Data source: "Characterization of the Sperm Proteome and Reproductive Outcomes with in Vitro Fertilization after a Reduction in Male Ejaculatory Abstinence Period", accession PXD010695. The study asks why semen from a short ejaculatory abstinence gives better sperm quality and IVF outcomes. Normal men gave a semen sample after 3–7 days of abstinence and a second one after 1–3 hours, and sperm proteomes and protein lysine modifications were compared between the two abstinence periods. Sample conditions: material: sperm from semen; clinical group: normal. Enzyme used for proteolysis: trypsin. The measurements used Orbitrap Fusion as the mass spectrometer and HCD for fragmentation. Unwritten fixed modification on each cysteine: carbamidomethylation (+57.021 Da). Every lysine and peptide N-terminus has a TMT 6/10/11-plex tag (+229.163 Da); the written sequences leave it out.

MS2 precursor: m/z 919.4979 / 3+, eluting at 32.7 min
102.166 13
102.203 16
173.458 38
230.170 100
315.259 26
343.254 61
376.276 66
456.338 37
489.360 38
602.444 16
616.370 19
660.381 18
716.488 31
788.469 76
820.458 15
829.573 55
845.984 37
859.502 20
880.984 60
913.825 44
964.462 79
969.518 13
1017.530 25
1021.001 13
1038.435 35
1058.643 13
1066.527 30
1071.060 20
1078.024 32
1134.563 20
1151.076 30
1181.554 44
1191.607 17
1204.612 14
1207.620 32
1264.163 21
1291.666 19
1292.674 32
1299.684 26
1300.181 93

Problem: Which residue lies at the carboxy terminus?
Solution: It is lysine (K).

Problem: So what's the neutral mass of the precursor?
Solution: Taking the proton mass 1.00728 off the m/z and then multiplying by 3 gives 2755.472 Da.

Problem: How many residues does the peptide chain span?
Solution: Length: 17 residues.

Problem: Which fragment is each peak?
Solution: 376.276 is y1 +K; 489.360 is y2 +L; 602.444 is y3 +I; 716.488 is y4 +N; 829.573 is y5 +I; 1058.643 is y7 +ND; 788.469 is y9++ +CK; 845.984 is y10++ +D; 1071.060 is y14++; 1151.076 is y15++ +C; 1207.620 is y16++ +I; 343.254 is b1 +L; 456.338 is b2 +I; 616.370 is b3 +C; 820.458 is b5 +GF; 1066.527 is b7 +MD; 1181.554 is b8 +D; 964.462 is b12++; 1021.001 is b13++ +I; 1078.024 is b14++ +N; 1134.563 is b15++ +I; 315.259 is a1; 913.825 is precursor-NH3+++; 230.170 is whole tag

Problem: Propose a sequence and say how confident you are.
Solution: LICGFMDDCKNDINILK (prob. 0.99)

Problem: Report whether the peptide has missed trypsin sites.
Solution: No cut occurred after K10, so the count is 1.